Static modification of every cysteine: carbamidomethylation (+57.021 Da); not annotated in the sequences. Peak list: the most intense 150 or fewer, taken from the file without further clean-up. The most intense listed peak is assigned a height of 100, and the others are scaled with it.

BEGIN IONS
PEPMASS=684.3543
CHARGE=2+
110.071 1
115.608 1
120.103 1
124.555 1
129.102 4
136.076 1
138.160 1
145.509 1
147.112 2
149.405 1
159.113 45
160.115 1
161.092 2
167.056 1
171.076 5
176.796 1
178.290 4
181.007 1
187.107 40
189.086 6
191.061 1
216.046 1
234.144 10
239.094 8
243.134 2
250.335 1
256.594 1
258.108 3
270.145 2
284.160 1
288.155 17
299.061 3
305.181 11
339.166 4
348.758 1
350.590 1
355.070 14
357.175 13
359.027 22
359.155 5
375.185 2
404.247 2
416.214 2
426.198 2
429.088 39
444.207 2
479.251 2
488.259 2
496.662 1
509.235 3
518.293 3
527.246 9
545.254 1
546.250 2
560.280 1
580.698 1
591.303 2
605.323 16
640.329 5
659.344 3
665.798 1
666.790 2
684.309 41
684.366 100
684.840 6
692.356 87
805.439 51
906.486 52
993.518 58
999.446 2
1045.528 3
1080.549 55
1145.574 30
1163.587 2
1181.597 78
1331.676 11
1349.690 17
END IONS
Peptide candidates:
* SVTSSTISSNVASK (almost certain)
Mods: none | Molecular formula: C55H98N16O24 | Bond coverage: 12 of 13 | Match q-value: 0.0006 | Source protein: Keratin, type II cytoskeletal 2 epidermal (KRT2, P35908) | Protein's organism: Homo sapiens | Measured neutral mass: 1366.694 Da | Residues whose order the peaks leave open: S1-V2
Peak annotations: {"129.10": "y1-H2O", "147.11": "y1", "159.11": "a2", "160.12": "a2 M+1", "161.09": "TS-CO internal", "171.08": "TS-H2O internal", "187.11": "b2", "189.09": "TS internal", "234.14": "y2", "270.15": "b3-H2O", "288.16": "b3", "305.18": "y3", "357.18": "b4-H2O", "375.19": "b4", "404.25": "y4", "444.21": "b5-H2O", "488.26": "y10-H2O^2", "518.29": "y5", "545.25": "b6-H2O", "591.30": "y12^2", "605.32": "y6", "692.36": "y7", "805.44": "y8", "906.49": "y9", "993.52": "y10", "1080.55": "y11", "1163.59": "y12-H2O", "1181.60": "y12"}

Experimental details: The analysed material came from Mus musculus. Sample details: material: CD4+ effector T cells; extract: Strep-Tactin affinity purification of PD-1 complexes. Proteolytic enzyme: trypsin. Instrument = Orbitrap Fusion Lumos. The software merged each recognised isotope cluster into one peak at charge 1.